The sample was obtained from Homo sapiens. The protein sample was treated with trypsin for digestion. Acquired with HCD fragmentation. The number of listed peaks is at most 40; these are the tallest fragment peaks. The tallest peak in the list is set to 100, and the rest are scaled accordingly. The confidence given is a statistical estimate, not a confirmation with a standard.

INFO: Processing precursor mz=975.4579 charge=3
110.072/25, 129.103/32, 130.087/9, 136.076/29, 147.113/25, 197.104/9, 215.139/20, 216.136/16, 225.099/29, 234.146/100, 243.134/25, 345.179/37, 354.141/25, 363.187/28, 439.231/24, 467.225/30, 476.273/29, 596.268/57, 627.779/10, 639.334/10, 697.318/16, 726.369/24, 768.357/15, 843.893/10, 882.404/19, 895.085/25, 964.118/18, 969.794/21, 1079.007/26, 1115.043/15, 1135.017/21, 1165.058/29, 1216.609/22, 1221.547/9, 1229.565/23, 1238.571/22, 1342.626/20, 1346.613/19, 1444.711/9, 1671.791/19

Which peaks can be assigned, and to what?
147.113 is y1 | 234.146 is y2 | 363.187 is y3 | 476.273 is y4 | 639.334 is y5 | 726.369 is y6 | 843.893 is y15(2+) | 1079.007 is y19(2+) | 1165.058 is y21(2+) | 1229.565 is y22(2+) | 243.134 is b2 | 467.225 is b4 | 596.268 is b5 | 697.318 is b6 | 768.357 is b7 | 882.404 is b8 | 1238.571 is b11 | 129.103 is y1-H2O | 130.087 is y1-NH3 | 216.136 is y2-H2O | 345.179 is y3-H2O | 1221.547 is b11-NH3 | 1135.017 is b21-NH3(2+) | 215.139 is a2 | 439.231 is a4 | 197.104 is internal SH-CO | 225.099 is internal SH | 354.141 is internal ESH | 110.072 is H immonium | 136.076 is Y immonium

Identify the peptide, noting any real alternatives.
IESHETANLQDDRNSQSSSVSYLESK - high, 99%

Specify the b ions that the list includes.
b2, b4, b5, b6, b7, b8 and b11.

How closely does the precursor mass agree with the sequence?
By calculation the m/z is 975.4550, which means an error of +3.0 ppm.

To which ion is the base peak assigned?
m/z 234.146: y2, the last 2 residues (SK), charge 1+.